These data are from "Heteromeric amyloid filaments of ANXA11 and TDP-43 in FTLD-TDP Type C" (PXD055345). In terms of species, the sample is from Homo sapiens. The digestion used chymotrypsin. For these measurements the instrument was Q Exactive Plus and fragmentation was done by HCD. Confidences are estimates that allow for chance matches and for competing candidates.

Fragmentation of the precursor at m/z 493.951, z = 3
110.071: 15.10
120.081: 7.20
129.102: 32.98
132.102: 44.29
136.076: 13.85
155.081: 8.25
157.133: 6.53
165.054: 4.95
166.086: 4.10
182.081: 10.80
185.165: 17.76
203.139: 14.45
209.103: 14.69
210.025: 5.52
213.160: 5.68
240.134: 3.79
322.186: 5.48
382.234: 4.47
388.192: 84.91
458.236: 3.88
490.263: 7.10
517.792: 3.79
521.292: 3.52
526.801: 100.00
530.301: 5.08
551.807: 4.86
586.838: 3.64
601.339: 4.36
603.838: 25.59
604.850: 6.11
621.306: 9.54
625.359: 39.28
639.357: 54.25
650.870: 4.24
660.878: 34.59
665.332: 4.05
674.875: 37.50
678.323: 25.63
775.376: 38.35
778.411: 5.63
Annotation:
132.102  y1
157.133  a2
203.139  y2
517.792  b9-H2O 2+
526.801  b9 2+
603.838  b11 2+
639.357  b12 2+
674.875  b13 2+
Top candidate: AIRAIRQQDPGAAL (prob. 0.90)
PTMs: none | Calculated monoisotopic mass: 1478.8318 Da | Explained intensity: 39% | Bonds covered: 4 of 13 | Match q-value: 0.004 | Organism: Homo sapiens